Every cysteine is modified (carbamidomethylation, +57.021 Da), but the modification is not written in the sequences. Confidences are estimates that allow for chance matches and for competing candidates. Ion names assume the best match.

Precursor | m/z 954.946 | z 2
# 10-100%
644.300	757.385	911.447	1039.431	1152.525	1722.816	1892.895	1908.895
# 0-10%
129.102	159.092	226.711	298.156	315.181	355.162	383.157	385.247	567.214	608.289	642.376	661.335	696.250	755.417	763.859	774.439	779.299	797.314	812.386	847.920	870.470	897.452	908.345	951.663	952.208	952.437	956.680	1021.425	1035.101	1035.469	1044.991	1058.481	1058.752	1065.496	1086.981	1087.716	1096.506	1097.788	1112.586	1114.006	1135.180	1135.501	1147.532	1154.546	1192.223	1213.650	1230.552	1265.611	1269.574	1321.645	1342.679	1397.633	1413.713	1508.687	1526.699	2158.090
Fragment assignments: no ion series assigned
ID: none found
Measured neutral mass: 1907.877 Da

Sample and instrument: The sample was taken from Homo sapiens. Recorded for this sample: material: cell lysate immunoprecipitate; genotype: USP20-Flag overexpression; treatment: anti-Flag (USP20-Flag) pull-down. Proteins were digested with trypsin. Measurements were performed with Orbitrap Exploris 480 as the instrument. The software merged each recognised isotope cluster into one peak at charge 1.